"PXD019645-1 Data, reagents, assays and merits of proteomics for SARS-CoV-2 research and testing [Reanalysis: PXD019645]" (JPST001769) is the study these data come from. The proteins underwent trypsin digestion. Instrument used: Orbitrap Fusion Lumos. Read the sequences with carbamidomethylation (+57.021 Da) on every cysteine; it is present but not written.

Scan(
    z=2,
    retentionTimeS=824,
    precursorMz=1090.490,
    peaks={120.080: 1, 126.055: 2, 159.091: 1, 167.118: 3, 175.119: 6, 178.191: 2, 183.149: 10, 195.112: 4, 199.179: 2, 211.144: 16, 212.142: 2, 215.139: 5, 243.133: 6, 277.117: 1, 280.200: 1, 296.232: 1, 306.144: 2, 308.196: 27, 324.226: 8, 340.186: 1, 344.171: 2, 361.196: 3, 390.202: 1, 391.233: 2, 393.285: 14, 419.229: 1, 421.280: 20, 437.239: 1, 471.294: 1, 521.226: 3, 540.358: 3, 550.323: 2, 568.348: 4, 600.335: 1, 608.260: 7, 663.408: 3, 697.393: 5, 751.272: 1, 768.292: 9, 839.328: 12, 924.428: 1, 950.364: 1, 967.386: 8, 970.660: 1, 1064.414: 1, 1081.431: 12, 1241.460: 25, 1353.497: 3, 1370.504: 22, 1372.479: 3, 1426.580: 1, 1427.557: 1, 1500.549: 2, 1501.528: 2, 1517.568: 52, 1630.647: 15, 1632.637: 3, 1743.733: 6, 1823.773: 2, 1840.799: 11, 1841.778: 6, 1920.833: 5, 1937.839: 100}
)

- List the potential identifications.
  IEPPLIFECNQACSCWR
Chance of being right: 99%

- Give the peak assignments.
  120.080 imm. F, 159.091 imm. W, 167.118 internal PP-CO, 175.119 y1, 183.149 internal PL-CO, 195.112 internal PP, 211.144 internal PL, 215.139 a2, 243.133 b2, 277.117 internal FE, 308.196 internal PPL, 324.226 internal PLI, 340.186 b3, 344.171 y2-NH3, 361.196 y2, 390.202 internal IFE, 419.229 b4-H2O, 421.280 internal PPLI, 437.239 b4, 471.294 internal PLIF, 521.226 y3, 550.323 b5, 568.348 internal PPLIF, 600.335 internal PLIFE, 608.260 y4, 663.408 b6, 697.393 internal PPLIFE, 751.272 y5-NH3, 768.292 y5, 839.328 y6, 950.364 y7-NH3, 967.386 y7, 1064.414 y8-NH3, 1081.431 y8, 1241.460 y9, 1370.504 y10, 1500.549 y11-NH3, 1517.568 y11, 1630.647 y12, 1743.733 y13, 1823.773 y14-NH3, 1840.799 y14, 1920.833 y15-NH3, 1937.839 y15

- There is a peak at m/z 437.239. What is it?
  The m/z 437.239 peak is b4, meaning the first 4 residues (IEPP), charge 1+.

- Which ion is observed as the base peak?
  The signal at m/z 1937.839 is annotated y15: the last 15 residues (PPLIFECNQACSCWR), charge 1+.